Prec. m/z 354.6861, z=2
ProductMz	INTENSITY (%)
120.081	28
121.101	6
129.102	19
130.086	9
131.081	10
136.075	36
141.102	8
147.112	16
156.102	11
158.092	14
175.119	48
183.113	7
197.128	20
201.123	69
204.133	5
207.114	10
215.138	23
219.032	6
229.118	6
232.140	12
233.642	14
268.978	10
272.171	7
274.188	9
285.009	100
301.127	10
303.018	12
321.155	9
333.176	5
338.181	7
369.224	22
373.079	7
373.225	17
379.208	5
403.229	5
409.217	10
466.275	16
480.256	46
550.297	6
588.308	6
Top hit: ATANFGK, 80% / other, 20%
Neutral mass: 707.358 Da
Peaks accounted for: 120.081 = immonium F | 129.102 = y1-H2O | 130.086 = y1-NH3 | 147.112 = y1 | 204.133 = y2

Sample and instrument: Sampled organism(s): Mus musculus. Recorded for this sample: material: male germ cells; time: round spermatids; fraction: fraction 1. Peptides were generated by digestion with trypsin. Fragmentation: HCD; instrument: Q Exactive HF.